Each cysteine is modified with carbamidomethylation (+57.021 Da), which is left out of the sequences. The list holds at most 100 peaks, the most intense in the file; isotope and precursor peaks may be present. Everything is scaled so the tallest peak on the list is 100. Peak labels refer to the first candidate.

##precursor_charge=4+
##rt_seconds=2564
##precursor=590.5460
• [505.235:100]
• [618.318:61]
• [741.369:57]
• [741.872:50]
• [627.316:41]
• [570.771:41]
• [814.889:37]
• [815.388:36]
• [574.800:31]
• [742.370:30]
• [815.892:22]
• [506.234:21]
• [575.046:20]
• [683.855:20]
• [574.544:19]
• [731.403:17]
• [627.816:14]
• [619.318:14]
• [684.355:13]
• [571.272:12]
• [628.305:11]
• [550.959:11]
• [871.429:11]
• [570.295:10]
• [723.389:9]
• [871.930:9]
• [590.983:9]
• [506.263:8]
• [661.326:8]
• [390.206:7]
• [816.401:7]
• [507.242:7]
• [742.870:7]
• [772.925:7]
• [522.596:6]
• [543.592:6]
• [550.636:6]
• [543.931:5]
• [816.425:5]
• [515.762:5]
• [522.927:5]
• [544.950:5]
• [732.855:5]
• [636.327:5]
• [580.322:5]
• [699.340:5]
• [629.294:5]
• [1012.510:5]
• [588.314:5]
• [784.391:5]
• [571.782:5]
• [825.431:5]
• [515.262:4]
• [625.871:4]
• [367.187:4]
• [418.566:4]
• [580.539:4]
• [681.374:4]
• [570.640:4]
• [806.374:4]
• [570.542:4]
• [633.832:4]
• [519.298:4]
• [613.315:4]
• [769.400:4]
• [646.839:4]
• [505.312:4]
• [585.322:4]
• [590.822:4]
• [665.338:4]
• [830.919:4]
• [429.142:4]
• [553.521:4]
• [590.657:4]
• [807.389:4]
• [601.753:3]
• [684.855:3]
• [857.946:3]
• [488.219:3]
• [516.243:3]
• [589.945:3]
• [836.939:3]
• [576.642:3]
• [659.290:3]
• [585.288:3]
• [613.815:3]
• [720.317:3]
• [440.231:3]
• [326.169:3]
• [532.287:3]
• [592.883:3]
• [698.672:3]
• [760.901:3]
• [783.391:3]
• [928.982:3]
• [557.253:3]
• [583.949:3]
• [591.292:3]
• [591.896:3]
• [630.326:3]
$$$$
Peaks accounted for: 390.206 -> y3 +NTR; 505.235 -> y4 +D; 618.318 -> y5 +I; 731.403 -> y6 +L; 532.287 -> b4; 661.326 -> b5 +E; 570.771 -> b9^2; 627.316 -> b10^2 +I; 683.855 -> b11^2 +L; 741.369 -> b12^2 +D; 814.889 -> b13^2 +M[Oxidation]; 543.592 -> b13^3; 871.429 -> b14^2 +L; 665.338 -> y11-H2O^2; 515.262 -> b4-NH3; 732.855 -> b12-NH3^2; 806.374 -> b13-NH3^2; 574.544 -> p-CH4SO^4; 506.234 -> y4 13C; 507.242 -> y4 13C2; 543.931 -> b13^3 13C; 571.272 -> b9^2 13C; 574.800 -> p-CH4SO^4 13C; 575.046 -> p-CH4SO^4 13C2; 619.318 -> y5 13C; 627.816 -> b10^2 13C; 684.355 -> b11^2 13C; 684.855 -> b11^2 13C2; 741.872 -> b12^2 13C; 742.370 -> b12^2 13C2; 742.870 -> b12^2 13C3; 815.388 -> b13^2 13C; 815.892 -> b13^2 13C2; 816.401 -> b13^2 13C3; 871.930 -> b14^2 13C
Best match: FRLDEVDHQILDM[Oxidation]LIDNTR, confident
Calculated mass: 2358.1638 Da; Explained intensity: 72%; Cleavages seen: 10 of 18; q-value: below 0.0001; Precursor neutral mass: 2358.155 Da; Order not fixed by the main ion series: F1-D4, V6-Q9, N17-R19

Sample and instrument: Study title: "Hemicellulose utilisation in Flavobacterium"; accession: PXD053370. The sample material stems from Flavobacterium sp. F52. Proteolytic enzyme: trypsin. What were the spectra measured on? Orbitrap Fusion.